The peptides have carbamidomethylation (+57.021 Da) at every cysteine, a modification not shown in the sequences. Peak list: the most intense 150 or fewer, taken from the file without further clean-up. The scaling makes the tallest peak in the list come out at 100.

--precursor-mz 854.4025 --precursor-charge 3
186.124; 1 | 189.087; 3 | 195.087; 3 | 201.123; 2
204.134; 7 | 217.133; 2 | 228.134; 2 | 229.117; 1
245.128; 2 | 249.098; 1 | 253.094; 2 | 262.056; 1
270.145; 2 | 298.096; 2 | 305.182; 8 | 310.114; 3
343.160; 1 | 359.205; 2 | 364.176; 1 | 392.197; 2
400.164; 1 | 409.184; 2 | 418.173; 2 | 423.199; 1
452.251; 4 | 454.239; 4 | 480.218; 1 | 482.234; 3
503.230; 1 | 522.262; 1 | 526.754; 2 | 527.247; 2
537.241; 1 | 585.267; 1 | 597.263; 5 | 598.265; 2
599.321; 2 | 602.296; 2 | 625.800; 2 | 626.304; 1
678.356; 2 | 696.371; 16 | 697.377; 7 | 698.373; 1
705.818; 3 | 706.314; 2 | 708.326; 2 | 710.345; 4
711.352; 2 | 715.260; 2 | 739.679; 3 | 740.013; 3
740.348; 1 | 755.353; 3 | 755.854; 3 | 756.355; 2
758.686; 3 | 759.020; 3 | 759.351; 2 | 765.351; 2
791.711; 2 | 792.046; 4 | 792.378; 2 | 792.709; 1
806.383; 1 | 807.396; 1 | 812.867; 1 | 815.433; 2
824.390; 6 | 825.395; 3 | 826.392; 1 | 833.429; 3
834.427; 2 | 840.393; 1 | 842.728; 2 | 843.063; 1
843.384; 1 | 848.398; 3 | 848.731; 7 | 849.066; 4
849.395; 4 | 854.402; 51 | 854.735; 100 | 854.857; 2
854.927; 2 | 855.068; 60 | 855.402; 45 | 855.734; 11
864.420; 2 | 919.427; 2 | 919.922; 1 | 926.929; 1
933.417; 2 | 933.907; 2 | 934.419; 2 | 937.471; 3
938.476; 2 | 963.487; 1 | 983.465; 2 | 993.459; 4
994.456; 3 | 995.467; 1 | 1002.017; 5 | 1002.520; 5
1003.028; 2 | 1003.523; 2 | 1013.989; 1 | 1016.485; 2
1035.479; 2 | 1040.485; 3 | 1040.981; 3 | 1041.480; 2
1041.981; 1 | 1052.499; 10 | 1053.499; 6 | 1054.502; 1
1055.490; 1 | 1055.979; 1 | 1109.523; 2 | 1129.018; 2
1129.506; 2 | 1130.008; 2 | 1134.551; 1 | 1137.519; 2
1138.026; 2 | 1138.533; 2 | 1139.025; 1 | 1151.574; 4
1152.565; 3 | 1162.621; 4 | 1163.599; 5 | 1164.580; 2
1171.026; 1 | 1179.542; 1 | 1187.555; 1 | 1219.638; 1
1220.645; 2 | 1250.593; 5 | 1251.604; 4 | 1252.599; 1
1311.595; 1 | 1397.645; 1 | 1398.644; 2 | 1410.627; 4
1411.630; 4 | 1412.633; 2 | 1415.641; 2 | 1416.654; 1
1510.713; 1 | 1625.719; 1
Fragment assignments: 204.134 = y2 +GK, 305.182 = y3 +T, 452.251 = y4 +F, 599.321 = y5 +F, 696.371 = y6 +P, 833.429 = y7 +H, 993.459 = y8 +C, 1250.593 = y10 +SK[Acetyl], 625.800 = y10²⁺, 1410.627 = y11 +C, 705.818 = y11²⁺, 755.353 = y12²⁺ +V, 812.867 = y13²⁺ +D, 1040.485 = y17²⁺, 1137.519 = y19²⁺ +GH, 758.686 = y19³⁺, 791.711 = y20³⁺ +V, 825.395 = y21³⁺ +T, 189.087 = b2 +ST, 482.234 = b5 +VGH, 597.263 = b6 +D, 710.345 = b7 +L, 824.390 = b8 +N, 937.471 = b9 +L, 1052.499 = b10 +D, 526.754 = b10²⁺, 1151.574 = b11 +V, 1311.595 = b12 +C, 1398.644 = b13 +S, 933.417 = b16²⁺ +K[Acetyl]CH, 1055.490 = b18²⁺ +PF, 1129.018 = b19²⁺ +F, 1179.542 = b20²⁺ +T, 186.124 = y2-H2O, 678.356 = y6-H2O, 270.145 = b3-H2O, 806.383 = b8-H2O, 1035.479 = b10-NH3, 1134.551 = b11-NH3, 1171.026 = b20-NH3²⁺, 454.239 = a5, 848.398 = parent-H2O³⁺, 848.731 = parent-NH3³⁺, 854.402 = parent³⁺, 195.087 = internal-GH, 201.123 = internal-TV, 217.133 = internal-PF-CO, 228.134 = internal-LN, 229.117 = internal-DL, 245.128 = internal-PF, 253.094 = internal-HD, 298.096 = internal-CH, 310.114 = internal-GHD, 343.160 = internal-DLN, 392.197 = internal-PFF, 400.164 = internal-CSK[Acetyl]-H2O, 409.184 = internal-VGHD, 418.173 = internal-CSK[Acetyl], 423.199 = internal-GHDL, 480.218 = internal-HDLN, 598.265 = b6+i, 626.304 = y10²⁺+i, 697.377 = y6+i, 706.314 = y11²⁺+i, 711.352 = b7+i, 755.854 = y12²⁺+i, 756.355 = y12²⁺+2i, 759.020 = y19³⁺+i, 759.351 = y19³⁺+2i, 792.046 = y20³⁺+i, 792.378 = y20³⁺+2i, 792.709 = y20³⁺+3i, 834.427 = y7+i, 849.066 = parent-NH3³⁺+i, 849.395 = parent-NH3³⁺+2i, 854.735 = parent³⁺+i, 855.068 = parent³⁺+2i, 855.402 = parent³⁺+3i, 938.476 = b9+i, 994.456 = y8+i, 995.467 = y8+2i, 1040.981 = y17²⁺+i, 1041.480 = y17²⁺+2i, 1041.981 = y17²⁺+3i, 1053.499 = b10+i, 1054.502 = b10+2i, 1138.026 = y19²⁺+i, 1138.533 = y19²⁺+2i, 1139.025 = y19²⁺+3i, 1251.604 = y10+i, 1252.599 = y10+2i, 1411.630 = y11+i, 1412.633 = y11+2i
Rank 1: STVGHDLNLDVCSK[Acetyl]CHPFFTGK - fairly confident
Modified residues: acetylation on K14 | Molecular formula: C111H169N31O35S2 | Explained intensity: 81% | Bonds covered: 19 of 21

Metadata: The sample: method: data-dependent acquisition. Proteolysis was carried out with trypsin. MS/MS fragmentation: HCD.